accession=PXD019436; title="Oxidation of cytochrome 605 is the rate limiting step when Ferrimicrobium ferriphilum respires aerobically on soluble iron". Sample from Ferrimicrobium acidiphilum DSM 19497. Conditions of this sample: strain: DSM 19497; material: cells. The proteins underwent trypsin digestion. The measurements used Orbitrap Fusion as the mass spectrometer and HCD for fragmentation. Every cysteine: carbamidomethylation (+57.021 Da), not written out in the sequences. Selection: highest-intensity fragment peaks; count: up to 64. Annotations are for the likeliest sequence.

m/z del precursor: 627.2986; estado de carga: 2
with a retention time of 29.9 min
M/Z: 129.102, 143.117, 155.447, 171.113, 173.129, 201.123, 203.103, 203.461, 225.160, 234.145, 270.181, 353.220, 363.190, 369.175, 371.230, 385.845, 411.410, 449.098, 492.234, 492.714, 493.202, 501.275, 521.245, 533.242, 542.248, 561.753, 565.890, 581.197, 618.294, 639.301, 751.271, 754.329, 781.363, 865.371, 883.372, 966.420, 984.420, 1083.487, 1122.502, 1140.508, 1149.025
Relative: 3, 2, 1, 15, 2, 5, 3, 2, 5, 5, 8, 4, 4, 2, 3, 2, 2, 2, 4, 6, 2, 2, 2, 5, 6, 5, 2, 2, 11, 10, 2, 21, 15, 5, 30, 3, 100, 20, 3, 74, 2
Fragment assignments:
984.420	y(8)
1140.508	y(10)
883.372	y(7)
754.329	y(6)
1083.487	y(9)
171.113	b(2)
618.294	p-H2O 2+
639.301	y(5)
270.181	b(3)
492.714	y(8) 2+
542.248	y(9) 2+
561.753	y(10)-H2O 2+
533.242	y(9)-H2O 2+
234.145	y(2)
201.123	int VT
363.190	y(3)
492.234	y(4)
353.220	b(4)-H2O
129.102	y(1)-H2O
371.230	b(4)
1122.502	y(10)-H2O
143.117	a(2)
173.129	int VT-CO
Rank 1: IGVTQ[+0.9840]DFEESK
Chance of being right: 99%
Alternatives: -
PTMs: deamidation on Q5
Calculated mass: 1252.5823 Da
Precursor mass error: +0.3 ppm
Intensity explained: 86%
Bonds covered: 9 of 10
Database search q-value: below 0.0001
Neutral mass: 1252.583 Da